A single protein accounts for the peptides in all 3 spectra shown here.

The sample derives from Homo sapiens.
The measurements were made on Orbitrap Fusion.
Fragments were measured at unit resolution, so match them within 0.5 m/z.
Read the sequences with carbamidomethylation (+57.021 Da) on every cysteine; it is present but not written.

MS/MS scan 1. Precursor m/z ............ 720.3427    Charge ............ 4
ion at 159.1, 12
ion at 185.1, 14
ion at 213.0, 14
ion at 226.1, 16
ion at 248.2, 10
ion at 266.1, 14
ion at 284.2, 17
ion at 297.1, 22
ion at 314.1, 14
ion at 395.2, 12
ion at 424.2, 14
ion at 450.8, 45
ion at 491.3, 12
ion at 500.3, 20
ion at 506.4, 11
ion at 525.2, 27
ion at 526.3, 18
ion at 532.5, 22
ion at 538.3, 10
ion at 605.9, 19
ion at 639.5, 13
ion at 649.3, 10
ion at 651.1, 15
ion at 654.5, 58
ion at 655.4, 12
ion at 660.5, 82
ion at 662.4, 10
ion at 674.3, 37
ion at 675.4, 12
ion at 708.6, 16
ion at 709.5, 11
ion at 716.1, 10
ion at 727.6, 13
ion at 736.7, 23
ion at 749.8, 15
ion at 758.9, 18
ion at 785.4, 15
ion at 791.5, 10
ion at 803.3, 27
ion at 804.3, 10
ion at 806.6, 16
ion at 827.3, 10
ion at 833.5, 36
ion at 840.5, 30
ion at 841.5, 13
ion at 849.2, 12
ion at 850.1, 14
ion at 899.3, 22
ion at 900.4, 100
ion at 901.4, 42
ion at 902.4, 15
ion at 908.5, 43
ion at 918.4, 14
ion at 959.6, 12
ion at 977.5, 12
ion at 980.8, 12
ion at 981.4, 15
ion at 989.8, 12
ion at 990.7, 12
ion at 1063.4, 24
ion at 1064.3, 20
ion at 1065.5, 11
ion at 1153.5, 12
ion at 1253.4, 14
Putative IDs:
1) SVGR(+10.01)DER(+10.01)EDITHTYK(+8.01)YPEGSSEER(+10.01), very high
What each peak is:
* 185.1 = y1
* 314.1 = y2
* 674.3 = y6
* 803.3 = y7
* 900.4 = y8
* 450.8 = y8++
* 1063.4 = y9
* 525.2 = b5
* 708.6 = b12++
* 758.9 = b13++
* 840.5 = b14++
* 660.5 = b16+++
* 297.1 = y2-NH3
* 226.1 = b3-H2O
* 159.1 = a2
* 605.9 = y15+++ or b15+++
* 654.5 = b6 or b16-H2O+++
* 785.4 = y19+++ or y7-H2O
* 716.1 = prec-H2O++++
* 675.4 = y6 M+1
* 804.3 = y7 M+1
* 901.4 = y8 M+1
* 1064.3 = y9 M+1

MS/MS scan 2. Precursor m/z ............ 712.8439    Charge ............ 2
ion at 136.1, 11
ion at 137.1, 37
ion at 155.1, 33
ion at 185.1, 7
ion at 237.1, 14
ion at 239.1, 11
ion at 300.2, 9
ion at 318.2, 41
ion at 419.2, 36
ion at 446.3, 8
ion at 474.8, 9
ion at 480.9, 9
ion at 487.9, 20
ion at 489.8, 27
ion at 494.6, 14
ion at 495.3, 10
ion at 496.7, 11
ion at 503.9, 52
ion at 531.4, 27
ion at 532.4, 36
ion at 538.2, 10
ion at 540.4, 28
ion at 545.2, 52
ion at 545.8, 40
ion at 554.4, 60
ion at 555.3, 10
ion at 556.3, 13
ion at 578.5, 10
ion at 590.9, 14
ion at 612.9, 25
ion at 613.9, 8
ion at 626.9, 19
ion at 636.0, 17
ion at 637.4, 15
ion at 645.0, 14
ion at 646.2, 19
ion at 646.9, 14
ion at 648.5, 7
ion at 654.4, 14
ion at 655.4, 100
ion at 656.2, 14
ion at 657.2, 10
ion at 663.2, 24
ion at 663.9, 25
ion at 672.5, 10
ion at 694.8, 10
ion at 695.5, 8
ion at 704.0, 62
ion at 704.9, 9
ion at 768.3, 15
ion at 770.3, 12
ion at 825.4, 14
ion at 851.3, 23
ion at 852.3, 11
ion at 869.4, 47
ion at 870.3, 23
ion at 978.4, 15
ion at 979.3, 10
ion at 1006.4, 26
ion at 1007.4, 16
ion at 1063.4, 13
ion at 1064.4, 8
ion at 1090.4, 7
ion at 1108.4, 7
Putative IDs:
1) DER(+10.01)EDITHTYK(+8.01), very high
What each peak is:
* 155.1 = y1
* 318.2 = y2
* 419.2 = y3
* 556.3 = y4
* 770.3 = y6
* 590.9 = y9++
* 540.4 = b4
* 768.3 = b6
* 869.4 = b7
* 1006.4 = b8
* 503.9 = b8++
* 554.4 = b9++
* 137.1 = y1-H2O
* 300.2 = y2-H2O
* 538.2 = y4-H2O
* 851.3 = b7-H2O
* 1090.4 = b9-NH3
* 655.4 = y10++ or b5
* 704.0 = prec-H2O++
* 136.1 = imm. Y
* 852.3 = b7-H2O M+1
* 870.3 = b7 M+1
* 1007.4 = b8 M+1

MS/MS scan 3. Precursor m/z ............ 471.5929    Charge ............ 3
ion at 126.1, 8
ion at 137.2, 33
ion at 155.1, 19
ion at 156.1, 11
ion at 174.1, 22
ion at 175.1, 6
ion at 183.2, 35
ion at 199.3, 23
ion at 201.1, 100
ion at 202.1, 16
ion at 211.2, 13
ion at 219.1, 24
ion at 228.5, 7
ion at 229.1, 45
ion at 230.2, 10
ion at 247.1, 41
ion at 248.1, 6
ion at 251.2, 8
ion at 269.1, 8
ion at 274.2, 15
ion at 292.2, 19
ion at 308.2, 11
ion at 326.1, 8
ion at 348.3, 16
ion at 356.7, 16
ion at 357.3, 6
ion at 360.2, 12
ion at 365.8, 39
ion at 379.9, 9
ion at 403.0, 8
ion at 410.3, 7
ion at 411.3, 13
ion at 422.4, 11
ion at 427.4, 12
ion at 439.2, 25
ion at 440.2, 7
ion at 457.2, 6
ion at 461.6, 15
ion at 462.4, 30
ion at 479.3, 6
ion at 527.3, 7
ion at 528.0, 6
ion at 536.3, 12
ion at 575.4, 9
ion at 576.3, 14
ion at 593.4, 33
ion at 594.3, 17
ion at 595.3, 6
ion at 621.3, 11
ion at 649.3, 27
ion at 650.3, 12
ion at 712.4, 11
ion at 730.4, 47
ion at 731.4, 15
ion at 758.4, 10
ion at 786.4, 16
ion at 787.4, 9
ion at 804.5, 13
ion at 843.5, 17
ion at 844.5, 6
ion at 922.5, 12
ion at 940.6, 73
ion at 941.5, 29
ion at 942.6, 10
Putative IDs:
1) MDLLPLHMGLHK(+8.01), very high
What each peak is:
* 155.1 = y1
* 292.2 = y2
* 462.4 = y4
* 593.4 = y5
* 730.4 = y6
* 365.8 = y6++
* 843.5 = y7
* 422.4 = y7++
* 940.6 = y8
* 527.3 = y9++
* 247.1 = b2
* 360.2 = b3
* 137.2 = y1-H2O
* 274.2 = y2-H2O
* 576.3 = y5-NH3
* 229.1 = b2-H2O
* 219.1 = a2
* 594.3 = y5 M+1
* 731.4 = y6 M+1
* 844.5 = y7 M+1
* 941.5 = y8 M+1

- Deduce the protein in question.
  Protein-glutamine gamma-glutamyltransferase 2 (TGM2, P21980).

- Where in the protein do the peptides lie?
  SVGRDEREDITHTYKYPEGSSEER (430-453), DEREDITHTYK (434-444), MDLLPLHMGLHK (652-663).

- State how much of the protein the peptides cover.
  Covered: 36 of 687 residues = 5%.